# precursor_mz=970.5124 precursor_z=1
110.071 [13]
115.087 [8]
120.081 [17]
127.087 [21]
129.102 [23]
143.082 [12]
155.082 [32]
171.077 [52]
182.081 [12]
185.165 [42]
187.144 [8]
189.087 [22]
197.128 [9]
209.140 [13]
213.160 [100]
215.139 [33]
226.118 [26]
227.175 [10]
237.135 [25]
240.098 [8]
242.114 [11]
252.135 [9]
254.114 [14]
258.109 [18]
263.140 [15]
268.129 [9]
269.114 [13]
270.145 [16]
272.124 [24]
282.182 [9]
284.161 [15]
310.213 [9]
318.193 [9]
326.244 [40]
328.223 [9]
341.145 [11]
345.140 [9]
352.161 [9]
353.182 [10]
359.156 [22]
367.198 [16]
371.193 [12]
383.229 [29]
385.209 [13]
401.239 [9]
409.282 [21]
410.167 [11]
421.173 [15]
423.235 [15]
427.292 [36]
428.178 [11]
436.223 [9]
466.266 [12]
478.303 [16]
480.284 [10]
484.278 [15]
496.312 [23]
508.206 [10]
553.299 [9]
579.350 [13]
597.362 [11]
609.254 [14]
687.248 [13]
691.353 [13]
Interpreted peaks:
y1+ 182.08
y2+ 269.11
b2+ 213.16
b3+ 326.24
b4+ 427.29
b4-H2O+ 409.28
b5-H2O+ 496.31
b6-H2O+ 597.36
a2+ 185.17
int. IIT-H2O 310.21
int. IIT 328.22
Rank 1: VIITSTSSY
Estimated probability: 99%
Modified residues: none
Calculated mass: 969.5019 Da
Bonds covered: 5 of 8
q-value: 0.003
Protein: Cystic fibrosis transmembrane conductance regulator (CFTR, P13569)
Protein positions: 905-913
Protein's organism: Homo sapiens
Observed mass: 969.505 Da
Order not fixed by the main ion series: V1-I2, S5-S7

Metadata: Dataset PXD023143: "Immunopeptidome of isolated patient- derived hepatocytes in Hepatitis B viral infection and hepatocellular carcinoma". The sample under study is from Homo sapiens. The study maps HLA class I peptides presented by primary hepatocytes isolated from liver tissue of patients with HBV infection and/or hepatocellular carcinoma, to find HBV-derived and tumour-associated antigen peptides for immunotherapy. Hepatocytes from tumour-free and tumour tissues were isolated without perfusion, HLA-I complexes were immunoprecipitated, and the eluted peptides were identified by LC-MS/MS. Experimental condition: extract: HLA-I bound peptides (immunoprecipitation). The peptides were analyzed without enzymatic digestion. For these measurements the instrument was Orbitrap Fusion Lumos and fragmentation was done by HCD.